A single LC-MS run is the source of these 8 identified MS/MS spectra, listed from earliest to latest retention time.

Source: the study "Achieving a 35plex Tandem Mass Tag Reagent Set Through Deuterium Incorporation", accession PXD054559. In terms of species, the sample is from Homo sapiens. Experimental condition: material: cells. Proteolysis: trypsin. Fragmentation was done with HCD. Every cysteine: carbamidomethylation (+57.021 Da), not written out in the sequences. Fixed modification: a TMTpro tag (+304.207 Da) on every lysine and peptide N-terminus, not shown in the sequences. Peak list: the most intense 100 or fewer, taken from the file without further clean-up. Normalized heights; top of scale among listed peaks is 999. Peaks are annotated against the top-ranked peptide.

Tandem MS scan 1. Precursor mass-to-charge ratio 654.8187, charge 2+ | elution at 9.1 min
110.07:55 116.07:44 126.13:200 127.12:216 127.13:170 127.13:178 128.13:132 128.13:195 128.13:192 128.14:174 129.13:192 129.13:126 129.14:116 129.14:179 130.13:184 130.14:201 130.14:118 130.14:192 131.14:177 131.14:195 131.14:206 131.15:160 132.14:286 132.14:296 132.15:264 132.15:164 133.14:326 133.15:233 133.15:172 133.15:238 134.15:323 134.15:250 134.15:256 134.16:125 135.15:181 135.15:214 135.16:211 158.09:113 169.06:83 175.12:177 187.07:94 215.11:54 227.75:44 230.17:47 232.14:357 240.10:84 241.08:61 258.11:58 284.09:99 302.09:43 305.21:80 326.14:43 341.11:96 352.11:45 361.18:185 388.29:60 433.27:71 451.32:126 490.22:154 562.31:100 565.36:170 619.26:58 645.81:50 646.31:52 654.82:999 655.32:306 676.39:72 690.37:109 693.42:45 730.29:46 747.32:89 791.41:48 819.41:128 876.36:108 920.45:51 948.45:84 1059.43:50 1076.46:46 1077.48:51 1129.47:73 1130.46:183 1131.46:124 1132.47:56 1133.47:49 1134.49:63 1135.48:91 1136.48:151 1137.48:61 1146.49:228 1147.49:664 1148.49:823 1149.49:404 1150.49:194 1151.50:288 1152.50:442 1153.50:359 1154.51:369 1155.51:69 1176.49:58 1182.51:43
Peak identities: 175.12 = y1, 232.14 = y2, 361.18 = y3, 490.22 = y4, 619.26 = y5, 747.32 = y6, 876.36 = y7, 433.27 = b1, 562.31 = b2, 690.37 = b3, 819.41 = b4, 948.45 = b5, 1077.48 = b6, 158.09 = y1-NH3, 215.11 = y2-NH3, 730.29 = y6-NH3, 791.41 = a4, 920.45 = a5, 645.81 = p-H2O²⁺, 646.31 = p-NH3²⁺, 654.82 = p²⁺, 305.21 = tag ion, 126.13 = reporter, 127.12 = reporter, 127.13 = reporter, 127.13 = reporter, 128.13 = reporter, 128.13 = reporter, 128.13 = reporter, 128.14 = reporter, 129.13 = reporter, 129.13 = reporter, 129.14 = reporter, 129.14 = reporter, 130.13 = reporter, 130.14 = reporter, 130.14 = reporter, 130.14 = reporter, 131.14 = reporter, 131.14 = reporter, 131.14 = reporter, 131.15 = reporter, 132.14 = reporter, 132.14 = reporter, 132.15 = reporter, 132.15 = reporter, 133.14 = reporter, 133.15 = reporter, 133.15 = reporter, 133.15 = reporter, 134.15 = reporter, 134.15 = reporter, 134.15 = reporter, 134.16 = reporter, 135.15 = reporter, 135.15 = reporter, 135.16 = reporter, 655.32 = p²⁺ iso1
Interpretation: QEQEEEGR (firm)
Calculated mass: 1307.6278 Da | Precursor mass error: -3.8 ppm | Explained intensity: 63%

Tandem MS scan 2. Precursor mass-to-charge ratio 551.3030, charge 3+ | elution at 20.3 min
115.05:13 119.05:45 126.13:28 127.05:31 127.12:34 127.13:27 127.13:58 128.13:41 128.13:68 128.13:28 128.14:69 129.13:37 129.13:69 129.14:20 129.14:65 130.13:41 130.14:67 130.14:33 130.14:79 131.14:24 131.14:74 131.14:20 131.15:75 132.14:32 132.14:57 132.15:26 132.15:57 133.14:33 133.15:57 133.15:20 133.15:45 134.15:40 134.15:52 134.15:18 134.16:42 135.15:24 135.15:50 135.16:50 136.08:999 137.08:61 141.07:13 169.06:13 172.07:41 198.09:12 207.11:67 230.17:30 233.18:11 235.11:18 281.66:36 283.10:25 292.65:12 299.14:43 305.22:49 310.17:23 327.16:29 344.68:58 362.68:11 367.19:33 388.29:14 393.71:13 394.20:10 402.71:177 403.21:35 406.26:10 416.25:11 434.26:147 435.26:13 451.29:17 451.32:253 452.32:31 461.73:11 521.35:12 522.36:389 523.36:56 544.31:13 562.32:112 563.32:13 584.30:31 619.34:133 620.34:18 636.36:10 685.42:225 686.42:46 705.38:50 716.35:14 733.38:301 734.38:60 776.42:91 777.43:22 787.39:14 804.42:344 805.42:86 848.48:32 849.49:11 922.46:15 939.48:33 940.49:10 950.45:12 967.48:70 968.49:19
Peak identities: 451.32 = y1, 522.36 = y2, 685.42 = y3, 848.48 = y4, 434.26 = b1, 562.32 = b2, 619.34 = b3, 733.38 = b4, 804.42 = b5, 967.48 = b6, 544.31 = b2-H2O, 716.35 = b4-NH3, 787.39 = b5-NH3, 950.45 = b6-NH3, 406.26 = a1, 705.38 = a4, 776.42 = a5, 939.48 = a6, 172.07 = internal-GN, 207.11 = internal-AY-CO, 235.11 = internal-AY, 136.08 = Imm-Y, 305.22 = tag ion, 126.13 = reporter, 127.12 = reporter, 127.13 = reporter, 127.13 = reporter, 128.13 = reporter, 128.13 = reporter, 128.13 = reporter, 128.14 = reporter, 129.13 = reporter, 129.13 = reporter, 129.14 = reporter, 129.14 = reporter, 130.13 = reporter, 130.14 = reporter, 130.14 = reporter, 130.14 = reporter, 131.14 = reporter, 131.14 = reporter, 131.14 = reporter, 131.15 = reporter, 132.14 = reporter, 132.14 = reporter, 132.15 = reporter, 132.15 = reporter, 133.14 = reporter, 133.15 = reporter, 133.15 = reporter, 133.15 = reporter, 134.15 = reporter, 134.15 = reporter, 134.15 = reporter, 134.16 = reporter, 135.15 = reporter, 135.15 = reporter, 135.16 = reporter, 137.08 = Imm-Y iso1, 435.26 = b1 iso1, 452.32 = y1 iso1, 523.36 = y2 iso1, 563.32 = b2 iso1, 620.34 = b3 iso1, 686.42 = y3 iso1, 734.38 = b4 iso1, 777.43 = a5 iso1, 805.42 = b5 iso1, 849.49 = y4 iso1, 940.49 = a6 iso1, 968.49 = b6 iso1
Interpretation: EQGNAYYAK (firm)
Calculated mass: 1650.8863 Da | Precursor mass error: +0.5 ppm | Explained intensity: 87%

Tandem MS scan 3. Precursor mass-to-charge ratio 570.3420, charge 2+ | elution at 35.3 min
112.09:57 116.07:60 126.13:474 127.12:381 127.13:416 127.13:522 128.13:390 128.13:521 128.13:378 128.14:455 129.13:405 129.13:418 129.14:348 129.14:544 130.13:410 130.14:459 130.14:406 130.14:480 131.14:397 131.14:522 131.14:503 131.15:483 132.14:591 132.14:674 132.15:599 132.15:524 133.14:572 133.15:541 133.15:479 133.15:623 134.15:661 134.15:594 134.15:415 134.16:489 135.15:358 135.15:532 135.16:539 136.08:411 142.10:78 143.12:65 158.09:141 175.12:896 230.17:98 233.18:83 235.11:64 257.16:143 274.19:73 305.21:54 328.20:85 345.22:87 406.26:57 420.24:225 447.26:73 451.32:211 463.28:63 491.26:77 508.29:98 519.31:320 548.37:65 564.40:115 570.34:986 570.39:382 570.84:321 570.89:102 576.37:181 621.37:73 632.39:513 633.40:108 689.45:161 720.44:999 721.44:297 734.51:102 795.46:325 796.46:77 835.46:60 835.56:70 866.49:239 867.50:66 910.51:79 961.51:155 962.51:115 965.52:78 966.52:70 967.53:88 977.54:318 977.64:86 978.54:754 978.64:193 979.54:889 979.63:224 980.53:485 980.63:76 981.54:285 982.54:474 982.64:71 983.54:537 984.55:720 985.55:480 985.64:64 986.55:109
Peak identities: 175.12 = y1, 274.19 = y2, 345.22 = y3, 508.29 = y4, 621.37 = y5, 720.44 = y6, 420.24 = b1, 519.31 = b2, 632.39 = b3, 795.46 = b4, 866.49 = b5, 158.09 = y1-NH3, 257.16 = y2-NH3, 328.20 = y3-NH3, 491.26 = y4-NH3, 570.34 = p²⁺, 447.26 = internal-VIYA, 112.09 = Imm-R-NH3, 136.08 = Imm-Y, 305.21 = tag ion, 126.13 = reporter, 127.12 = reporter, 127.13 = reporter, 127.13 = reporter, 128.13 = reporter, 128.13 = reporter, 128.13 = reporter, 128.14 = reporter, 129.13 = reporter, 129.13 = reporter, 129.14 = reporter, 129.14 = reporter, 130.13 = reporter, 130.14 = reporter, 130.14 = reporter, 130.14 = reporter, 131.14 = reporter, 131.14 = reporter, 131.14 = reporter, 131.15 = reporter, 132.14 = reporter, 132.14 = reporter, 132.15 = reporter, 132.15 = reporter, 133.14 = reporter, 133.15 = reporter, 133.15 = reporter, 133.15 = reporter, 134.15 = reporter, 134.15 = reporter, 134.15 = reporter, 134.16 = reporter, 135.15 = reporter, 135.15 = reporter, 135.16 = reporter, 570.84 = p²⁺ iso1, 633.40 = b3 iso1, 721.44 = y6 iso1, 796.46 = b4 iso1, 867.50 = b5 iso1
Interpretation: DVIYAVR (firm)
Calculated mass: 1138.6671 Da | Precursor mass error: +2.1 ppm | Explained intensity: 74%

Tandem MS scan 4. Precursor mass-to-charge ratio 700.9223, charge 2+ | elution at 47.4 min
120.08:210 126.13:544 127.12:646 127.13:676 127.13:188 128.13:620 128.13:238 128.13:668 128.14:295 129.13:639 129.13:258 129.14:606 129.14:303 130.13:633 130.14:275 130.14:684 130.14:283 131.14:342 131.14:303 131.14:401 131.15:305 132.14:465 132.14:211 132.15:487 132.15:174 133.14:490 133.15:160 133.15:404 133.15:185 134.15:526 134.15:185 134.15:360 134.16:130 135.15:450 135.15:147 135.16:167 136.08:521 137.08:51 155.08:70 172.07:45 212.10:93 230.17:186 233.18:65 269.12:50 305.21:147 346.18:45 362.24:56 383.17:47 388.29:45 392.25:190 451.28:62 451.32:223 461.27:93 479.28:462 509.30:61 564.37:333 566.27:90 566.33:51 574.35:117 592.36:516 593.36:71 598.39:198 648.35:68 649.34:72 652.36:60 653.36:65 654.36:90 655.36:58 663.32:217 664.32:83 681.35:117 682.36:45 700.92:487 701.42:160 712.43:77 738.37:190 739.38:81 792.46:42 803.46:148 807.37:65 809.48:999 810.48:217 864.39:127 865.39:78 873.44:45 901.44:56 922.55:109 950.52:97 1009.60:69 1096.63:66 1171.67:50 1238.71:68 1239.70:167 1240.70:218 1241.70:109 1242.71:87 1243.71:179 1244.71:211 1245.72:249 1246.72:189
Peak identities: 451.32 = y1, 598.39 = y2, 712.43 = y3, 809.48 = y4, 1009.60 = y6, 392.25 = b1, 479.28 = b2, 592.36 = b3, 803.46 = b5, 950.52 = b6, 792.46 = y4-NH3, 461.27 = b2-H2O, 574.35 = b3-H2O, 451.28 = a2, 564.37 = a3, 700.92 = p²⁺, 212.10 = internal-PN, 120.08 = Imm-F, 305.21 = tag ion, 126.13 = reporter, 127.12 = reporter, 127.13 = reporter, 127.13 = reporter, 128.13 = reporter, 128.13 = reporter, 128.13 = reporter, 128.14 = reporter, 129.13 = reporter, 129.13 = reporter, 129.14 = reporter, 129.14 = reporter, 130.13 = reporter, 130.14 = reporter, 130.14 = reporter, 130.14 = reporter, 131.14 = reporter, 131.14 = reporter, 131.14 = reporter, 131.15 = reporter, 132.14 = reporter, 132.14 = reporter, 132.15 = reporter, 132.15 = reporter, 133.14 = reporter, 133.15 = reporter, 133.15 = reporter, 133.15 = reporter, 134.15 = reporter, 134.15 = reporter, 134.15 = reporter, 134.16 = reporter, 135.15 = reporter, 135.15 = reporter, 135.16 = reporter, 593.36 = b3 iso1, 701.42 = p²⁺ iso1, 810.48 = y4 iso1
Interpretation: SSLPNFK (firm)
Calculated mass: 1399.8320 Da | Precursor mass error: -1.4 ppm | Explained intensity: 80%

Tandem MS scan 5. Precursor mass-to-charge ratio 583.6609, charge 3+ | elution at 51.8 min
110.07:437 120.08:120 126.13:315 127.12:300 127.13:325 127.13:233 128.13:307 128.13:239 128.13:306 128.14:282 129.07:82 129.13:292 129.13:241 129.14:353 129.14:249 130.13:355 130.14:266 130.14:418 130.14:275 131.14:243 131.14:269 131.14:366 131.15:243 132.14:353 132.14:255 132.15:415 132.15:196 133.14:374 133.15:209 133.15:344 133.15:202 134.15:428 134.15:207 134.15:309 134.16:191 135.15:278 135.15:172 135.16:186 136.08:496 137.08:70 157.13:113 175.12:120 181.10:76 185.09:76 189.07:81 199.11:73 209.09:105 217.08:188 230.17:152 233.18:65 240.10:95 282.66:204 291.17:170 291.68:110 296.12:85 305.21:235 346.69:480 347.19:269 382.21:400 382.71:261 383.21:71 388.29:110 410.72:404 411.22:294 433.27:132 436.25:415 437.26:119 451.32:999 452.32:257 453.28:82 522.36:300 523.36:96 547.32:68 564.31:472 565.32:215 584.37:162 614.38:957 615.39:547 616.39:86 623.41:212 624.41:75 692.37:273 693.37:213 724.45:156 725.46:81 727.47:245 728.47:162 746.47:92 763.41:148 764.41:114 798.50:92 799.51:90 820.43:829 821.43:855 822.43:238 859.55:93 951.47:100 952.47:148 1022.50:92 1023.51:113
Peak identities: 451.32 = y1, 614.38 = y2, 727.47 = y3, 798.50 = y4, 436.25 = b1, 564.31 = b2, 692.37 = b3, 763.41 = b4, 820.43 = b5, 951.47 = b6, 1022.50 = b7, 136.08 = Imm-Y, 305.21 = tag ion, 126.13 = reporter, 127.12 = reporter, 127.13 = reporter, 127.13 = reporter, 128.13 = reporter, 128.13 = reporter, 128.13 = reporter, 128.14 = reporter, 129.13 = reporter, 129.13 = reporter, 129.14 = reporter, 129.14 = reporter, 130.13 = reporter, 130.14 = reporter, 130.14 = reporter, 130.14 = reporter, 131.14 = reporter, 131.14 = reporter, 131.14 = reporter, 131.15 = reporter, 132.14 = reporter, 132.14 = reporter, 132.15 = reporter, 132.15 = reporter, 133.14 = reporter, 133.15 = reporter, 133.15 = reporter, 133.15 = reporter, 134.15 = reporter, 134.15 = reporter, 134.15 = reporter, 134.16 = reporter, 135.15 = reporter, 135.15 = reporter, 135.16 = reporter, 137.08 = Imm-Y iso1, 437.26 = b1 iso1, 452.32 = y1 iso1, 565.32 = b2 iso1, 615.39 = y2 iso1, 616.39 = y2 iso2, 693.37 = b3 iso1, 728.47 = y3 iso1, 764.41 = b4 iso1, 799.51 = y4 iso1, 821.43 = b5 iso1, 822.43 = b5 iso2, 1023.51 = b7 iso1
Interpretation: MQQAGMALYK (firm)
Calculated mass: 1747.9610 Da | Precursor mass error: -0.1 ppm | Explained intensity: 74%

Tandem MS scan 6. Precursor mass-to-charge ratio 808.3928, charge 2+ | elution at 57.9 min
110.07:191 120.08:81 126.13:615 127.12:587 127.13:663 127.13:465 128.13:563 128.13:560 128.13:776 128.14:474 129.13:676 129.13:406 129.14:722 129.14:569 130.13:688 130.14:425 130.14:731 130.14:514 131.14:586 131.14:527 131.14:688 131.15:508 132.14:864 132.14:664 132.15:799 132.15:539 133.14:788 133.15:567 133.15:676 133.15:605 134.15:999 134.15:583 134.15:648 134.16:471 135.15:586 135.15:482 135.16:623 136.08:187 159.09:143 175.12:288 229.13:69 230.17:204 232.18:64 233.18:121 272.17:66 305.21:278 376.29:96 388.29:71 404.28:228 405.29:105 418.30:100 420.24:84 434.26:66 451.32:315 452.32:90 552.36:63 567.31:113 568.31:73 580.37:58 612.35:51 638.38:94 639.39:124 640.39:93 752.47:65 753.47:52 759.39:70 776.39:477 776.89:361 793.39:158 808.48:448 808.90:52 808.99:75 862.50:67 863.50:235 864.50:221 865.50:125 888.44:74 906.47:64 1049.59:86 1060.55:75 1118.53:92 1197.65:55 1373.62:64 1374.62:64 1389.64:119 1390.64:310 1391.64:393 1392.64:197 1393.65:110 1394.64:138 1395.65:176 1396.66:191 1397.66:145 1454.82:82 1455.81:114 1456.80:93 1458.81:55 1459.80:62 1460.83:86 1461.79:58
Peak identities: 175.12 = y1, 434.26 = b1, 793.39 = b4, 906.47 = b5, 759.39 = y6-CH4SO, 888.44 = y7-CH4SO, 1118.53 = y9-CH4SO, 1060.55 = b7-CH4SO, 776.39 = p-CH4SO²⁺, 159.09 = Imm-W, 305.21 = tag ion, 126.13 = reporter, 127.12 = reporter, 127.13 = reporter, 127.13 = reporter, 128.13 = reporter, 128.13 = reporter, 128.13 = reporter, 128.14 = reporter, 129.13 = reporter, 129.13 = reporter, 129.14 = reporter, 129.14 = reporter, 130.13 = reporter, 130.14 = reporter, 130.14 = reporter, 130.14 = reporter, 131.14 = reporter, 131.14 = reporter, 131.14 = reporter, 131.15 = reporter, 132.14 = reporter, 132.14 = reporter, 132.15 = reporter, 132.15 = reporter, 133.14 = reporter, 133.15 = reporter, 133.15 = reporter, 133.15 = reporter, 134.15 = reporter, 134.15 = reporter, 134.15 = reporter, 134.16 = reporter, 135.15 = reporter, 135.15 = reporter, 135.16 = reporter, 776.89 = p-CH4SO²⁺ iso1
Interpretation: ETEELM(+15.99)AWMR (good)
Calculated mass: 1614.7707 Da | Precursor mass error: +0.2 ppm | Explained intensity: 78%

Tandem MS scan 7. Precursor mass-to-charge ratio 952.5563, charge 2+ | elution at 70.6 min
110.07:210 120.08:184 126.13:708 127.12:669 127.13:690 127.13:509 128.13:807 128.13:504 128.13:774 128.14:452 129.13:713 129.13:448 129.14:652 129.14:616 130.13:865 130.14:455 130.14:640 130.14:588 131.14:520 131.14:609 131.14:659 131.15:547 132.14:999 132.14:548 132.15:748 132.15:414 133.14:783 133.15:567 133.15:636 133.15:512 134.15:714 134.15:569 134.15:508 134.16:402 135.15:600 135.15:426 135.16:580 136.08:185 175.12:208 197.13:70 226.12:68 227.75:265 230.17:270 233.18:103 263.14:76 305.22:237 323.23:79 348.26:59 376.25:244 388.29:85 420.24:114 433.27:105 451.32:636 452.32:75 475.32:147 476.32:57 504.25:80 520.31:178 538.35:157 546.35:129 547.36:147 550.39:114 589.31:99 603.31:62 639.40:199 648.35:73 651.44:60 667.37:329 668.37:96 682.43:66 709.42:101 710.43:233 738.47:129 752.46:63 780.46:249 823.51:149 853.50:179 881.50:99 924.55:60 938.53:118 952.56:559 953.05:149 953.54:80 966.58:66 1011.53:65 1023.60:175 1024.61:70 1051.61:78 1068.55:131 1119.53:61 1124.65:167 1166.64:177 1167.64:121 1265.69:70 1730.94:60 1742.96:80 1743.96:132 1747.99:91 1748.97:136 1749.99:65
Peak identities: 451.32 = y1, 538.35 = y2, 639.40 = y3, 738.47 = y4, 853.50 = y5, 966.58 = y6, 1023.60 = y7, 1124.65 = y8, 376.25 = b1, 433.27 = b2, 520.31 = b3, 667.37 = b4, 780.46 = b5, 881.50 = b6, 938.53 = b7, 1051.61 = b8, 1166.64 = b9, 1265.69 = b10, 348.26 = a1, 752.46 = a5, 952.56 = p²⁺, 120.08 = Imm-F, 305.22 = tag ion, 126.13 = reporter, 127.12 = reporter, 127.13 = reporter, 127.13 = reporter, 128.13 = reporter, 128.13 = reporter, 128.13 = reporter, 128.14 = reporter, 129.13 = reporter, 129.13 = reporter, 129.14 = reporter, 129.14 = reporter, 130.13 = reporter, 130.14 = reporter, 130.14 = reporter, 130.14 = reporter, 131.14 = reporter, 131.14 = reporter, 131.14 = reporter, 131.15 = reporter, 132.14 = reporter, 132.14 = reporter, 132.15 = reporter, 132.15 = reporter, 133.14 = reporter, 133.15 = reporter, 133.15 = reporter, 133.15 = reporter, 134.15 = reporter, 134.15 = reporter, 134.15 = reporter, 134.16 = reporter, 135.15 = reporter, 135.15 = reporter, 135.16 = reporter, 452.32 = y1 iso1, 668.37 = b4 iso1, 1024.61 = y7 iso1, 1167.64 = b9 iso1
Interpretation: AGSFITGIDVTSK (firm)
Calculated mass: 1903.0912 Da | Precursor mass error: +3.6 ppm | Explained intensity: 86%

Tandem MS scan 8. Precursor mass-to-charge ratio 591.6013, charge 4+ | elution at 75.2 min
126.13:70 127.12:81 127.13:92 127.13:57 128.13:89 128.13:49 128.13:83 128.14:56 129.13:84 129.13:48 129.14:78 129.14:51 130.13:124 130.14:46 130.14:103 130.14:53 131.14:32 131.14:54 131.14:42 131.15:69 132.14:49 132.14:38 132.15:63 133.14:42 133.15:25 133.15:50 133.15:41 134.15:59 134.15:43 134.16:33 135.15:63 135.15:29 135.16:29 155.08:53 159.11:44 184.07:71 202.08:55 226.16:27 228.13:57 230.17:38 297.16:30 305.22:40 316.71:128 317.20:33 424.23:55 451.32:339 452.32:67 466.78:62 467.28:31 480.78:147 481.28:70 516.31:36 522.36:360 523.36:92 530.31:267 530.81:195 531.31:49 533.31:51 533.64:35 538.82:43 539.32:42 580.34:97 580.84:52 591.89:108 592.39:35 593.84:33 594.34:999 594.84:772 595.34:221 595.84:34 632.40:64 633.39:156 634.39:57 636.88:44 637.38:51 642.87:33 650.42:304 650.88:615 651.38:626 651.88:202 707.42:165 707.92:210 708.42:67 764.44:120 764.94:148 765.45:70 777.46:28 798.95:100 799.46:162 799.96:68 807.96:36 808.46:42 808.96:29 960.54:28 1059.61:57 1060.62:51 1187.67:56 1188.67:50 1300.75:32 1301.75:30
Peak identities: 451.32 = y1, 226.16 = y1²⁺, 522.36 = y2, 650.42 = y3, 424.23 = b4²⁺, 960.54 = b5, 480.78 = b5²⁺, 1059.61 = b6, 530.31 = b6²⁺, 1187.67 = b7, 594.34 = b7²⁺, 1300.75 = b8, 650.88 = b8²⁺, 707.42 = b9²⁺, 764.44 = b10²⁺, 807.96 = b11²⁺, 632.40 = y3-H2O, 633.39 = y3-NH3, 466.78 = y6-H2O²⁺, 798.95 = b11-H2O²⁺, 184.07 = internal-NS-H2O, 202.08 = internal-NS, 228.13 = internal-VQ, 305.22 = tag ion, 126.13 = reporter, 127.12 = reporter, 127.13 = reporter, 127.13 = reporter, 128.13 = reporter, 128.13 = reporter, 128.13 = reporter, 128.14 = reporter, 129.13 = reporter, 129.13 = reporter, 129.14 = reporter, 129.14 = reporter, 130.13 = reporter, 130.14 = reporter, 130.14 = reporter, 130.14 = reporter, 131.14 = reporter, 131.14 = reporter, 131.14 = reporter, 131.15 = reporter, 132.14 = reporter, 132.14 = reporter, 132.15 = reporter, 133.14 = reporter, 133.15 = reporter, 133.15 = reporter, 133.15 = reporter, 134.15 = reporter, 134.15 = reporter, 134.16 = reporter, 135.15 = reporter, 135.15 = reporter, 135.16 = reporter, 452.32 = y1 iso1, 467.28 = y6-H2O²⁺ iso1, 481.28 = b5²⁺ iso1, 523.36 = y2 iso1, 530.81 = b6²⁺ iso1, 531.31 = b6²⁺ iso2, 594.84 = b7²⁺ iso1, 595.34 = b7²⁺ iso2, 595.84 = b7²⁺ iso3, 634.39 = y3-NH3 iso1, 651.38 = b8²⁺ iso1, 651.88 = b8²⁺ iso2, 707.92 = b9²⁺ iso1, 708.42 = b9²⁺ iso2, 764.94 = b10²⁺ iso1, 765.45 = b10²⁺ iso2, 799.46 = b11-H2O²⁺ iso1, 799.96 = b11-H2O²⁺ iso2, 808.46 = b11²⁺ iso1, 808.96 = b11²⁺ iso2, 1060.62 = b6 iso1, 1188.67 = b7 iso1, 1301.75 = b8 iso1
Interpretation: REEQIVQLLNSVQAK (firm)
Calculated mass: 2362.3829 Da | Precursor mass error: -2.9 ppm | Explained intensity: 90%